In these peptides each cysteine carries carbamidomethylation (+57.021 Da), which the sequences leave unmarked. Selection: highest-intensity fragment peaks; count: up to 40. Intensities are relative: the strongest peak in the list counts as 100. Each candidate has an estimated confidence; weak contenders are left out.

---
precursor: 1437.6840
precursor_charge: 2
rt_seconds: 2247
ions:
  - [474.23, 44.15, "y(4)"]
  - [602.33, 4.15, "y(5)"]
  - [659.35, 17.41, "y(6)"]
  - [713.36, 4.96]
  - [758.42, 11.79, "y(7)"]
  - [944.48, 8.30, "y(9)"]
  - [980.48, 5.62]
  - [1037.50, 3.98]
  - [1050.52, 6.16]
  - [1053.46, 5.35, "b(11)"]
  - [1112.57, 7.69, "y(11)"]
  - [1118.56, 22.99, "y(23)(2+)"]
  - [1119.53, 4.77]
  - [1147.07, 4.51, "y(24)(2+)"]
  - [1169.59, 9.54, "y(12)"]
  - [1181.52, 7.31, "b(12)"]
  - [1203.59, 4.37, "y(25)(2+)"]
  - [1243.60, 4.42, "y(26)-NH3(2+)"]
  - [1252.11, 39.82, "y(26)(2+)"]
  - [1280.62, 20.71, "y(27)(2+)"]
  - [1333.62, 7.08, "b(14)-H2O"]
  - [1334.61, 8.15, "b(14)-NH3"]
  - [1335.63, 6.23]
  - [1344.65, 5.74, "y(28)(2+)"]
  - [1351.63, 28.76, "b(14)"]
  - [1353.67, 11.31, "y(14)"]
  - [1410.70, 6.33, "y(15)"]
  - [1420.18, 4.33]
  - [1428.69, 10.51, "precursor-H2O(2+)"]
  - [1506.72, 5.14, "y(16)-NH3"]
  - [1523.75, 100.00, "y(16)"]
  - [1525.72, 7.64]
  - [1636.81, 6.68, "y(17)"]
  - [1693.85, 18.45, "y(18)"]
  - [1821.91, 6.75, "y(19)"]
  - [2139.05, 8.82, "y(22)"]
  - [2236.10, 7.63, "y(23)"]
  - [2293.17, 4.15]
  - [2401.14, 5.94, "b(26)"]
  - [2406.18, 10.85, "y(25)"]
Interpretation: GEQGPP(+15.99)GPP(+15.99)GFQGLP(+15.99)GPSGPAGEVGKP(+15.99)GER (leaning, 75%)
Neutral mass: 2873.353 Da

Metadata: Sample source (organism): Homo sapiens. Sample details: material: dermis (de-epithelialized skin); extract: 4 M guanidine hydrochloride (integral ECM fraction). For digestion, trypsin was used. MS used: Q Exactive.